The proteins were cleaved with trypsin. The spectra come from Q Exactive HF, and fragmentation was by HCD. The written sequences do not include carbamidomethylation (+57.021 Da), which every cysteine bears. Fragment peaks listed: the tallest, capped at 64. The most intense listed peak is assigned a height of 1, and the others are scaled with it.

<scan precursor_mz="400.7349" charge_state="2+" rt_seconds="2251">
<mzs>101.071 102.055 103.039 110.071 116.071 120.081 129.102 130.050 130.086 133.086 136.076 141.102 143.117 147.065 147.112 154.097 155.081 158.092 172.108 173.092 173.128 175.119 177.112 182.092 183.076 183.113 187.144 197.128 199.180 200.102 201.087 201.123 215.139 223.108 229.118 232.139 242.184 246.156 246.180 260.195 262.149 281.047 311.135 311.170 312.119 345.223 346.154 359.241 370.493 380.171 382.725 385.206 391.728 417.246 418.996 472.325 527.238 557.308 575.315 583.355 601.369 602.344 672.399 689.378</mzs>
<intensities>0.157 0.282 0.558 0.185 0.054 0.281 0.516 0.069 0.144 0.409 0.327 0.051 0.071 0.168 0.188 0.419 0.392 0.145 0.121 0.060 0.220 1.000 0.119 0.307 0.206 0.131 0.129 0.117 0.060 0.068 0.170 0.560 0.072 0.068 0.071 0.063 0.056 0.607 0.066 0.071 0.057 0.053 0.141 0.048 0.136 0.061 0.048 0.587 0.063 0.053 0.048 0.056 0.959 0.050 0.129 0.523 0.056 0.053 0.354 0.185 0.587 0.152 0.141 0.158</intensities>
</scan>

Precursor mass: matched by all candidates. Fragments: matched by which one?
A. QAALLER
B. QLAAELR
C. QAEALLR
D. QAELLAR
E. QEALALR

Option D: QAELLAR.

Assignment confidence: 98%
Marked peaks:
- a_1, 101.071
- E immonium, 102.055
- y_1-NH3, 158.092
- a_2, 172.108
- internal-AE-CO, 173.092
- y_1, 175.119
- b_2-H2O, 182.092
- b_2-NH3, 183.076
- b_2, 200.102
- internal-AE, 201.087
- y_2, 246.156
- b_3-H2O, 311.135
- b_3-NH3, 312.119
- y_3, 359.241
- precursor-H2O++, 391.728
- y_4, 472.325
- y_5-H2O, 583.355
- y_5, 601.369
- y_6, 672.399